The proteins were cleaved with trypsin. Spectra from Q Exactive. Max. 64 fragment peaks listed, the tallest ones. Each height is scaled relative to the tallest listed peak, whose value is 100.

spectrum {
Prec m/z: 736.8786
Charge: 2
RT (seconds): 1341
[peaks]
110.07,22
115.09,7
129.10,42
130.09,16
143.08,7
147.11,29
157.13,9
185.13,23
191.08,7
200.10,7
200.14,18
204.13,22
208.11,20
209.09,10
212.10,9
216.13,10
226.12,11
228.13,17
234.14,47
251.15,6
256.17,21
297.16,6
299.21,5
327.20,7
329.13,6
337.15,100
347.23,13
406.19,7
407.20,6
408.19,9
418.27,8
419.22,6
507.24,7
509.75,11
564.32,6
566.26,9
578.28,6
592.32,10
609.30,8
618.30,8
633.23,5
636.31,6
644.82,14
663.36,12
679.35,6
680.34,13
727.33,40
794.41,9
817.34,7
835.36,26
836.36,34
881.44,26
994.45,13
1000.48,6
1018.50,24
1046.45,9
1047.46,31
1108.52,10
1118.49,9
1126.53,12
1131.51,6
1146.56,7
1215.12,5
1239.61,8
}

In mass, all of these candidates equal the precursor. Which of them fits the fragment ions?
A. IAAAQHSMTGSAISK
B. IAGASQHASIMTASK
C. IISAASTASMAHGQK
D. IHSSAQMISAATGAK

Pick A, IAAAQHSMTGSAISK. b and y ions that find a matching peak: 20 for A, 6 for B, 2 for C and 3 for D.

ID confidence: high, 99%
Fragment matches:
110.07 → H immonium
115.09 → AA-CO internal
129.10 → y1-H2O
130.09 → y1-NH3
143.08 → AA internal
147.11 → y1
157.13 → a2
185.13 → b2
200.10 → AQ internal
216.13 → y2-H2O
234.14 → y2
256.17 → b3
299.21 → a4
327.20 → b4
347.23 → y3
418.27 → y4
509.75 → y10(2+)
564.32 → a6
592.32 → b6
609.30 → y12(2+)
636.31 → y13-NH3(2+)
644.82 → y13(2+)
663.36 → y7
679.35 → b7
680.34 → y14(2+)
794.41 → y8
881.44 → y9
1000.48 → y10-H2O
1018.50 → y10
1108.52 → b12-H2O
1126.53 → b12
1146.56 → y11
1239.61 → b13
Further peaks fit a co-eluting peptide: QPQAPNPC[+57.0215]ATSDGK/2 at m/z 735.84, with y2 204.13, b2 226.12, y4 406.19, y5 507.24, y6 578.28, y8 835.36, y10 1046.45